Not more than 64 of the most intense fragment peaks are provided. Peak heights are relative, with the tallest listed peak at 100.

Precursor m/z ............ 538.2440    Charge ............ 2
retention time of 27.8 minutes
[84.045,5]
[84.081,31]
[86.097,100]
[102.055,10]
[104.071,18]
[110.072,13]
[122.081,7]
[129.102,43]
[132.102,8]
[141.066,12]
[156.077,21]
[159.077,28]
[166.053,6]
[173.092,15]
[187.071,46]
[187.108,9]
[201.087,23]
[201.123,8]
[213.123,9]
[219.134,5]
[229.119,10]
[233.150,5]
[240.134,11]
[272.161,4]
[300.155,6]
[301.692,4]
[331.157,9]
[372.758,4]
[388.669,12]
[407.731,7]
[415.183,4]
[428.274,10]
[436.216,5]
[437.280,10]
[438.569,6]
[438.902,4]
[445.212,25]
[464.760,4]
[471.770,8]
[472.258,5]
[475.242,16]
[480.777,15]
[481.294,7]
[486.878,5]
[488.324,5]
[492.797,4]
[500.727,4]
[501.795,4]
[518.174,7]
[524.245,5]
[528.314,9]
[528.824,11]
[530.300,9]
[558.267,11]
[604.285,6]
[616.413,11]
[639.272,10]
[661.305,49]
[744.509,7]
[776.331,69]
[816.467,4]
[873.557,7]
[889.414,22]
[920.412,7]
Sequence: GEIDGEYRH - 99%
Elemental formula: C45H66N14O17
Theoretical neutral mass: 1074.4730 Da
Intensity explained: 54%
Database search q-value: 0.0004
From protein: Coatomer subunit delta (ARCN1, P48444)
Location: 423-431
Species: Homo sapiens
Observed mass: 1074.473 Da
Residues whose order the peaks leave open: G1-E2, Y7-R8
Fragment assignments: 84.05 (imm. E-H2O), 86.10 (imm. L/I), 102.06 (imm. E), 110.07 (imm. H), 156.08 (y1), 159.08 (a2), 187.07 (b2), 201.12 (ID-CO internal), 229.12 (ID internal), 272.16 (a3), 300.16 (b3), 331.16 (y5²⁺), 388.67 (y6²⁺), 415.18 (b4), 445.21 (y7²⁺), 475.24 (y3), 500.73 (y8-H2O²⁺), 604.29 (y4), 661.31 (y5), 776.33 (y6), 889.41 (y7), 920.41 (b8)

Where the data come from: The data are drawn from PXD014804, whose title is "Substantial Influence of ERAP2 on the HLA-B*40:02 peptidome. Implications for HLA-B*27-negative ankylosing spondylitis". The sample under study is from Homo sapiens. Sample conditions: strain: HMy2.C1R transfected with HLA-B*40:02; material: B lymphoblastoid cells; extract: HLA class I-bound peptides (W6/32 immunoaffinity, acid elution). Enzyme: none (no digestion step). Recorded with HCD fragmentation (instrument: Q Exactive).